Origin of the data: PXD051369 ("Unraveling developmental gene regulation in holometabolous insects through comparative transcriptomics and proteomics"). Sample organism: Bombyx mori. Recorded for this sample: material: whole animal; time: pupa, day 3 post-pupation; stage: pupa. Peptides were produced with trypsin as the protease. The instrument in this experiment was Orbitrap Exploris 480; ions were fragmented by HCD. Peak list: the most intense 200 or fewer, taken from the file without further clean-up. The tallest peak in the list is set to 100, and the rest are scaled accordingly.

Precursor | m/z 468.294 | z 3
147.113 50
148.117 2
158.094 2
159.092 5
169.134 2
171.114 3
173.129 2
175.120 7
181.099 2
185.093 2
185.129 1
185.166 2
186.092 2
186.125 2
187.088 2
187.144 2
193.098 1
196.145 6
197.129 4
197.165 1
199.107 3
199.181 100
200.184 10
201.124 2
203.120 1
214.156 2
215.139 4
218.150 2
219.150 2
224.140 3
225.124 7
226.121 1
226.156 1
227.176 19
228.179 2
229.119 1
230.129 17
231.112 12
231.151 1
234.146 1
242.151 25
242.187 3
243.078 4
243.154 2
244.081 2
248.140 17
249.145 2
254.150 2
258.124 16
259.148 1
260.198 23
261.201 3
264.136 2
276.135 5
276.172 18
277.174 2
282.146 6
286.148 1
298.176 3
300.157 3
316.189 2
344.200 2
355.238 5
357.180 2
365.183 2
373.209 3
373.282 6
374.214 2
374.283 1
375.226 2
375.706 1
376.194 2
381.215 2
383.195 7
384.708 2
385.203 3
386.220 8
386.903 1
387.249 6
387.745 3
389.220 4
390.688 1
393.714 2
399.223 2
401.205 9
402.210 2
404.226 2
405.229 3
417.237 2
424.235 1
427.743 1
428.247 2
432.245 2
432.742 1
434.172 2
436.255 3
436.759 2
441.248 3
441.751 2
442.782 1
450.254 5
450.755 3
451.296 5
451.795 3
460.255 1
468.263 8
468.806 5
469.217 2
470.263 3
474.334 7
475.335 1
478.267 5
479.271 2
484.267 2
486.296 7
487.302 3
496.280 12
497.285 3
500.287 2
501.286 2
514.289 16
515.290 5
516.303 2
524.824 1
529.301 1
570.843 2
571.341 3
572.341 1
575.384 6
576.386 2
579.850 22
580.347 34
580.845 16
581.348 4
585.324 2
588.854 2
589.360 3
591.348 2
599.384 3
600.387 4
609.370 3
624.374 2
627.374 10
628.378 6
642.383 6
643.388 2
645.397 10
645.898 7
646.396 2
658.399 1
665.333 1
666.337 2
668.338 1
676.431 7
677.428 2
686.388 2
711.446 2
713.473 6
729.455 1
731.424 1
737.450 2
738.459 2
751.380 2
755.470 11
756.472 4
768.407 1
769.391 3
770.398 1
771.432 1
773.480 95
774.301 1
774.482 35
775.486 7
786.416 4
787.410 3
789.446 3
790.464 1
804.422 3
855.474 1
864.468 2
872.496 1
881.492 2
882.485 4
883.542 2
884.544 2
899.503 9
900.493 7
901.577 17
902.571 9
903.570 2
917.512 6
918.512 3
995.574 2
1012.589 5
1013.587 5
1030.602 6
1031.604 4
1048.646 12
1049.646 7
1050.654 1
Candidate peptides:
#1 LLQFKPTTTLIK (confidence 0.99)
Formula: C67H115N15O17
Protein match: Fatty acid binding protein (BmFABP2, Q2F5R6)
Organism: Bombyx mori
Neutral mass: 1401.860 Da
Order not shown by the fragments: none
Ion assignments: 147.11 -> y1+; 260.20 -> y2+; 373.28 -> y3+; 187.14 -> y3++; 474.33 -> y4+; 575.38 -> y5+; 676.43 -> y6+; 773.48 -> y7+; 387.25 -> y7++; 901.58 -> y8+; 451.30 -> y8++; 1048.65 -> y9+; 524.82 -> y9++; 588.85 -> y10++; 645.40 -> y11++; 227.18 -> b2+; 355.24 -> b3+; 1030.60 -> b9+; 242.19 -> y2-H2O+; 755.47 -> y7-H2O+; 442.78 -> y8-NH3++; 579.85 -> y10-H2O++; 580.35 -> y10-NH3++; 1012.59 -> b9-H2O+; 1013.59 -> b9-NH3+; 199.18 -> a2+; 171.11 -> internal PT-CO; 181.10 -> internal PT-H2O; 197.13 -> internal TL-H2O; 199.11 -> internal PT; 214.16 -> internal LQ-CO; 215.14 -> internal TL; 226.16 -> internal KP; 242.15 -> internal LQ; 248.14 -> internal QF-CO; 276.14 -> internal QF; 276.17 -> internal FK; 282.15 -> internal PTT-H2O; 298.18 -> internal TTL-H2O; 300.16 -> internal PTT; 316.19 -> internal TTL; 389.22 -> internal LQF; 401.21 -> internal PTTT; 417.24 -> internal TTTL; 501.29 -> internal QFKP; 514.29 -> internal PTTTL; 627.37 -> internal PTTTLI; 148.12 -> y1+ iso1; 200.18 -> a2+ iso1; 228.18 -> b2+ iso1; 243.15 -> internal LQ iso1; 249.15 -> internal QF-CO iso1; 261.20 -> y2+ iso1; 277.17 -> internal FK iso1; 374.28 -> y3+ iso1; 402.21 -> internal PTTT iso1; 451.80 -> y8++ iso1; 475.34 -> y4+ iso1; 515.29 -> internal PTTTL iso1; 576.39 -> y5+ iso1; 580.85 -> y10-NH3++ iso1; 581.35 -> y10-NH3++ iso2; 589.36 -> y10++ iso1; 628.38 -> internal PTTTLI iso1; 645.90 -> y11++ iso1; 646.40 -> y11++ iso2; 677.43 -> y6+ iso1; 756.47 -> y7-H2O+ iso1; 774.48 -> y7+ iso1; 775.49 -> y7+ iso2; 1031.60 -> b9+ iso1; 1049.65 -> y9+ iso1; 1050.65 -> y9+ iso2